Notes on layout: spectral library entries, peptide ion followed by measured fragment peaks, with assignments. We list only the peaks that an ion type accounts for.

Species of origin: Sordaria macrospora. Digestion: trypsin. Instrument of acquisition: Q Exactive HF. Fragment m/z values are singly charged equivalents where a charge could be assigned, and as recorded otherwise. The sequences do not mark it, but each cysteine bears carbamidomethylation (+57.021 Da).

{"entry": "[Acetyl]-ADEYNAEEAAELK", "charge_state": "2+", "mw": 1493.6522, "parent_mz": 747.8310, "mass": [245.077, 974.478, 229.082, 358.125, 860.436, 1137.545, 136.076, 789.398, 260.197, 660.359, 531.316, 114.055, 460.278, 147.113, 330.129, 957.446, 129.103, 706.274, 371.230, 389.239, 521.188, 217.082, 278.113, 201.087, 130.087, 340.115, 401.168, 1120.523, 272.126, 642.346, 227.067, 444.172, 186.087], "h": [999, 742, 739, 658, 470, 438, 400, 371, 335, 288, 288, 217, 202, 182, 176, 165, 159, 152, 152, 141, 130, 122, 108, 104, 95, 84, 84, 75, 41, 34, 33, 33, 30], "ann": ["DE internal", "y9", "b2", "b3", "y8", "y10", "imm. Y", "y7", "y2", "y6", "y5", "b1", "y4", "y1", "a3", "y9-NH3", "y1-H2O", "b6", "y3-H2O", "y3", "b4", "DE-CO internal", "YN internal", "a2", "y1-NH3", "b3-H2O", "AEEA internal", "y10-NH3", "EAA internal", "y6-H2O", "DE-H2O internal", "NAEE internal", "NA internal"]}
ID confidence: 99%

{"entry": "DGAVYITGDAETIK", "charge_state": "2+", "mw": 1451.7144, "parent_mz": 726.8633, "mass": [1452.724, 244.093, 834.421, 1110.569, 947.505, 343.161, 173.056, 733.373, 361.244, 129.103, 136.076, 561.325, 147.113, 506.225, 315.166, 260.198, 263.139, 216.099, 1209.627, 130.087, 235.143, 490.289, 215.139, 228.133, 145.060], "h": [999, 918, 532, 414, 402, 325, 304, 228, 150, 150, 141, 126, 118, 117, 89, 84, 71, 62, 60, 58, 55, 48, 45, 45, 34], "ann": ["precursor", "b3", "y8", "y10", "y9", "b4", "b2", "y7", "y3", "y1-H2O", "imm. Y", "y5", "y1", "b5", "a4", "y2", "VY internal", "a3", "y11", "y1-NH3", "VY-CO internal", "y4", "IT internal", "GAV internal", "a2"]}
ID confidence: 99%

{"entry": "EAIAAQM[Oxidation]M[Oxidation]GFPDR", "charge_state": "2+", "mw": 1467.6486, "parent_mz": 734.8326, "mass": [387.199, 201.087, 1091.492, 1155.490, 1020.456, 296.160, 314.172, 175.119, 949.423, 1084.455, 591.289, 173.092, 738.326, 367.198, 1013.415, 885.361, 183.077, 385.206, 534.266, 185.129, 498.210, 507.212, 143.082, 634.791, 370.172, 120.081, 200.103, 157.134, 713.333, 674.324, 102.056, 542.735, 1268.570, 456.248], "h": [999, 676, 507, 453, 425, 347, 346, 325, 318, 317, 251, 219, 213, 201, 198, 192, 122, 113, 111, 107, 101, 94, 80, 45, 45, 44, 43, 41, 40, 39, 39, 37, 32, 32], "ann": ["y3", "b2", "y10-CH4SO", "y10", "y9-CH4SO", "b3-H2O", "b3", "y1", "y8-CH4SO", "y9", "y5", "a2", "y6", "b4-H2O", "y8", "y7", "b2-H2O", "b4", "y4", "AI internal", "y8-H2O^2", "y8^2", "AA internal", "y11^2", "y3-NH3", "imm. F", "AQ internal", "AI-CO internal", "b7-H2O", "y6-CH4SO", "a1", "y9^2", "y11", "b5"]}
ID confidence: 99%

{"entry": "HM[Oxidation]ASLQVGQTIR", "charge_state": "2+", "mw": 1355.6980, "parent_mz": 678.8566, "mass": [1356.703, 1072.612, 110.072, 1155.647, 1001.575, 285.102, 221.104, 801.458, 1219.646, 574.332, 673.400, 914.541, 175.119, 292.141, 219.080, 356.140, 684.318, 784.426, 669.849, 620.317, 389.250, 443.170, 191.085, 1055.594, 492.259, 719.383, 288.203, 338.128], "h": [999, 969, 524, 381, 318, 302, 292, 207, 196, 187, 149, 138, 75, 71, 49, 38, 31, 29, 27, 26, 25, 23, 23, 20, 20, 19, 18, 17], "ann": ["precursor", "y10", "imm. H", "y11-CH4SO", "y9", "b2", "b2-CH4SO", "y7", "y11", "y5", "y6", "y8", "y1", "b3-CH4SO", "M[Oxidation]A internal", "b3", "b6", "y7-NH3", "precursor-H2O^2", "b6-CH4SO", "y3", "b4", "M[Oxidation]A-CO internal", "y10-NH3", "b5-CH4SO", "b7-CH4SO", "y2", "b3-H2O"]}
ID confidence: 99%

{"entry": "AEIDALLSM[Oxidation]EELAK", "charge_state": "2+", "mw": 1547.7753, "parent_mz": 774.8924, "mass": [823.391, 936.470, 201.087, 300.156, 173.092, 500.234, 759.386, 1235.624, 1049.557, 1120.590, 1171.622, 147.113, 613.320, 429.201, 229.118, 985.550, 411.186, 129.102, 736.352, 218.150, 1102.570, 589.312, 314.169, 331.233, 472.236, 130.086, 187.071], "h": [999, 990, 896, 466, 449, 421, 409, 403, 322, 299, 259, 246, 234, 194, 193, 177, 169, 156, 154, 140, 136, 132, 126, 112, 107, 106, 99], "ann": ["y7", "y8", "b2", "IDA internal", "a2", "b5", "y7-CH4SO", "y11", "y9", "y10", "y11-CH4SO", "y1", "b6", "b4", "ID internal", "y9-CH4SO", "b4-H2O", "y1-H2O", "y6", "y2", "y10-H2O", "y5", "b3", "y3", "a5", "y1-NH3", "DA internal"]}
ID confidence: 99%